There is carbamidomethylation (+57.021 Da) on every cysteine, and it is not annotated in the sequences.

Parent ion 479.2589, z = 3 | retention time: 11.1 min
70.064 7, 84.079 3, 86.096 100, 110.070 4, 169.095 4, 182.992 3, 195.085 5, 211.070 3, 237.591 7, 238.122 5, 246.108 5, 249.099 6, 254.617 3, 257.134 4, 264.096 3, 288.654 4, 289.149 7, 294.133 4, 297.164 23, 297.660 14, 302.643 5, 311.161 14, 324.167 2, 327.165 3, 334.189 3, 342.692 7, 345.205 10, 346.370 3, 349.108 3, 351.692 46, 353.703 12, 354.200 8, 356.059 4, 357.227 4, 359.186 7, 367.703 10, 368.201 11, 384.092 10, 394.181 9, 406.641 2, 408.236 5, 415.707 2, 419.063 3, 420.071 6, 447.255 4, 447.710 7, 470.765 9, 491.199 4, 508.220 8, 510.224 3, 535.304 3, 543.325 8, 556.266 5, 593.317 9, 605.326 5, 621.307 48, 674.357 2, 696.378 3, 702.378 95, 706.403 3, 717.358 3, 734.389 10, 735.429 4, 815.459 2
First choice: GAHQNIIPASTGAAK [0.90]
Modifications: none; Formula: C61H102N20O20; Calculated monoisotopic mass: 1434.7579 Da; Matched intensity: 65%; Bond coverage: 6 of 14; Order not fixed by the main ion series: G1-Q4, A9-S10, T11-K15
Marked peaks:
70.064 7 imm P, 84.079 3 none, 86.096 100 imm L/I, 110.070 4 imm H, 169.095 4 internal PA, 182.992 3 none, 195.085 5 none, 211.070 3 none, 237.591 7 none, 238.122 5 none, 246.108 5 b5-NH3++, 249.099 6 none, 254.617 3 b5++, 257.134 4 none, 264.096 3 none, 288.654 4 none, 289.149 7 none, 294.133 4 none, 297.164 23 none, 297.660 14 none, 302.643 5 b6-NH3++, 311.161 14 b6++, 324.167 2 none, 327.165 3 none, 334.189 3 none, 342.692 7 y8-H2O++, 345.205 10 none, 346.370 3 none, 349.108 3 none, 351.692 46 y8++, 353.703 12 none, 354.200 8 none, 356.059 4 none, 357.227 4 none, 359.186 7 b7-NH3++, 367.703 10 b7++, 368.201 11 none, 384.092 10 none, 394.181 9 b4, 406.641 2 none, 408.236 5 y9++, 415.707 2 none, 419.063 3 none, 420.071 6 none, 447.255 4 y5, 447.710 7 none, 470.765 9 none, 491.199 4 b5-NH3, 508.220 8 b5, 510.224 3 none, 535.304 3 none, 543.325 8 none, 556.266 5 none, 593.317 9 a6, 605.326 5 y7, 621.307 48 b6, 674.357 2 none, 696.378 3 none, 702.378 95 y8, 706.403 3 a7, 717.358 3 b7-NH3, 734.389 10 b7, 735.429 4 none, 815.459 2 y9

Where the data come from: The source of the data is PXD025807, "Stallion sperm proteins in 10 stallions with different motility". The biological material was derived from Equus caballus. Recorded for this sample: material: spermatozoa; method: reversed-phase UHPLC, positive ESI, Q-TOF, auto MS/MS, label-free. Proteolysis: trypsin. The spectra were recorded with CID fragmentation.